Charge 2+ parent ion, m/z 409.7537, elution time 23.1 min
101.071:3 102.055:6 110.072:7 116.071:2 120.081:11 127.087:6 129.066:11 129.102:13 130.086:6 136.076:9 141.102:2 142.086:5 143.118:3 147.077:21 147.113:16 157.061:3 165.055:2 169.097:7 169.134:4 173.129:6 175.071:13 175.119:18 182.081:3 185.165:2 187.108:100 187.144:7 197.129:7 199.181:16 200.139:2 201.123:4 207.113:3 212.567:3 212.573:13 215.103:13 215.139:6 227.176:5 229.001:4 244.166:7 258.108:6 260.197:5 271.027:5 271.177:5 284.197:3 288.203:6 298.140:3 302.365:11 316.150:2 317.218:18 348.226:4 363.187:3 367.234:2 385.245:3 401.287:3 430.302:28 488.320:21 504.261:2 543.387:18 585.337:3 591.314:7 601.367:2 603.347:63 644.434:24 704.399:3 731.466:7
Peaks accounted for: 430.302 y4 | 644.434 y6 | 147.077 a2 | 543.387 y5 | 317.218 y3 | 147.113 y1 | 129.102 y1-H2O | 175.071 b2 | 731.466 y7 | 258.108 b3-H2O | 130.086 y1-NH3 | 260.197 y2 | 284.197 int IIG | 157.061 b2-H2O | 385.245 int TIIG
Peptide call: SSTIIGLK
Est. probability: 0.99
Not ruled out: none in contention
Molecular formula: C36H67N9O12
Explained intensity: 29%
Bonds covered: 7 of 7
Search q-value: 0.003
Termini: one end was not made by the enzyme

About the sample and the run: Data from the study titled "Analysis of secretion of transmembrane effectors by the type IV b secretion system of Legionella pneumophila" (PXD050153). The sample was prepared from Legionella pneumophila. Digestion: trypsin. Instrument = Q Exactive; fragmentation = HCD.